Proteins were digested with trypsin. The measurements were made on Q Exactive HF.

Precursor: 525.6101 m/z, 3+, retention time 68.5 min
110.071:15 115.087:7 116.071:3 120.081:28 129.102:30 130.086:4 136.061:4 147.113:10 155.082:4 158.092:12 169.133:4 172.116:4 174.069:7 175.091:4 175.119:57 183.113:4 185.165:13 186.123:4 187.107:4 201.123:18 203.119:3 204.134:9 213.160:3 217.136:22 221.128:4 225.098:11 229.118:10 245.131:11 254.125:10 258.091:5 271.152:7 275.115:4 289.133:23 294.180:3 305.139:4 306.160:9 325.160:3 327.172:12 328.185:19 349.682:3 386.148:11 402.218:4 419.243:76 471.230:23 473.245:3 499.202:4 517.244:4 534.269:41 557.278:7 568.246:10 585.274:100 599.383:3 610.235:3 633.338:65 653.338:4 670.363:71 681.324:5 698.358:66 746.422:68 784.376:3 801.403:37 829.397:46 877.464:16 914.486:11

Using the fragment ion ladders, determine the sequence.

Since the precursor at m/z 525.6101 has charge 3+, its neutral mass is 1573.808 Da.

Series: y; read from: C-terminus; start: water plus a proton (19.018):
y1 175.119: +156.101 = R
y2 306.160: +131.041 = M
y3 419.243: +113.083 = L/I
y4 534.269: +115.026 = D
y5 633.338: +99.069 = V
y6 746.422: +113.084 = L/I
y7 877.464: +131.042 = M
Step from the last y ion to MH+: 697.35 = a gap, left open

b-ion series, N-terminus onward, starting at 1.007 (a proton):
b2 271.152: +270.145 = possibly N + R
b4 471.230: +200.078 = possibly A + E
b5 585.274: +114.044 = N
b6 698.358: +113.084 = L/I
b7 829.397: +131.039 = M

Sequence with mass gaps: <270.145><200.078>NLMLVDLMR. L stands for leucine or isoleucine, which have the same mass.

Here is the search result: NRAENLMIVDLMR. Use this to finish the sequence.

Gap 270.145 -> NR (270.144)
Gap 200.078 -> AE (200.080)
The peptide's calculated mass is 1573.807 Da.

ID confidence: 0.99
Assigned peaks:
158.092	y(1)-NH3
175.119	y(1)
185.165	internal IV-CO
201.123	internal DL-CO
213.160	internal IV
217.136	internal LM-CO
229.118	internal DL
245.131	internal LM
254.125	b(2)-NH3
271.152	b(2)
289.133	y(2)-NH3
306.160	y(2)
325.160	b(3)-NH3
328.185	internal IVD
349.682	b(6) 2+
402.218	y(3)-NH3
419.243	y(3)
471.230	b(4)
517.244	y(4)-NH3
534.269	y(4)
557.278	a(5)
568.246	b(5)-NH3
585.274	b(5)
633.338	y(5)
670.363	a(6)
698.358	b(6)
746.422	y(6)
801.403	a(7)
829.397	b(7)
877.464	y(7)